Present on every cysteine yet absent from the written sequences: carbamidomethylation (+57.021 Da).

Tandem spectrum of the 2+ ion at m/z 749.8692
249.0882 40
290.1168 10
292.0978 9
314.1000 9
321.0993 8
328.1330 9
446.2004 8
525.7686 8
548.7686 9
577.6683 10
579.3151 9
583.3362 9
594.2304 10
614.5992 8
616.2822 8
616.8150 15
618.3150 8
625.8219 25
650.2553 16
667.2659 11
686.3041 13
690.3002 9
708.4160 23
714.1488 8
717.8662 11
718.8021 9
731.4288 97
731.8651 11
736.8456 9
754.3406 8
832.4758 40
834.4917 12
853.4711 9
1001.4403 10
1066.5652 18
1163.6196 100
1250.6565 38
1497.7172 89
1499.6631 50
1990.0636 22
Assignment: M(ox)TSPAYTPLTTTAK - 0.90
Modifications: oxidation on M1
Monoisotopic mass: 1497.7385 Da
Source protein: PPFIA binding protein 2 (PPFIBP2, F1N311)
Position in protein: 806-819
Taxon: Bos taurus
Observed mass: 1497.724 Da
Order not fixed by the main ion series: M1-T2, A5-Y6, P8-K14
Fragment annotation:
249.0882	b2
616.8150	y12-18^2
625.8219	y12^2
667.2659	b6
717.8662	precursor-64^2
731.4288	y7
832.4758	y8
1066.5652	y10
1163.6196	y11
1250.6565	y12

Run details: Derived from Bos taurus. Embryo pools lysed, reduced, alkylated and Trypsin/LysC digested with PreOmics iST kit; one embryo-equivalent (~300 ng) on Aurora C18 nanoLC column, 120 min gradient, timsTOF Pro DDA-PASEF; spectral counting quantification. Sample details: strain: Holstein (donor dams); material: pooled embryos; setting: developed in vivo; time: blastocyst. The peptides come from proteins digested with trypsin. Mass spectrometer: timsTOF Pro.